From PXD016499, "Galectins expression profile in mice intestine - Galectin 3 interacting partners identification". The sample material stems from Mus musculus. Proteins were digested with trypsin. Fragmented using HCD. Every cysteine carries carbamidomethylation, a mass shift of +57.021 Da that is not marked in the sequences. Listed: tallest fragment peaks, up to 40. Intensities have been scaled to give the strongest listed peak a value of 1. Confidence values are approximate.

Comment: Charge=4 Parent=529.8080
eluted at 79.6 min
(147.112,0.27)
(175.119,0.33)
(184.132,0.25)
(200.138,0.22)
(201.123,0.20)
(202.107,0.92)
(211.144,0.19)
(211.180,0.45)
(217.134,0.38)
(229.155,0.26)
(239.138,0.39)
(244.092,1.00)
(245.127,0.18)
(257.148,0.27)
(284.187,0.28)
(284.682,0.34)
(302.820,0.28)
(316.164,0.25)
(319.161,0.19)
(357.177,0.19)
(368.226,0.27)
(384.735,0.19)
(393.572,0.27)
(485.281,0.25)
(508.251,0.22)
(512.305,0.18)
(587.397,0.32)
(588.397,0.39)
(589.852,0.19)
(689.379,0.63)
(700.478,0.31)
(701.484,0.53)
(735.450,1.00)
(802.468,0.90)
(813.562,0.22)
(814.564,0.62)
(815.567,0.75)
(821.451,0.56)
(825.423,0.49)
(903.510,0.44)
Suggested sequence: (ac)-AGVHTFLGIPFAKPPVGPLR, unlikely
Measured neutral mass: 2115.203 Da
Assignments:
175.119: y1
319.161: b6-H2O++
368.226: y7++
393.572: y11+++
508.251: b5
589.852: y11++
735.450: y7
825.423: b8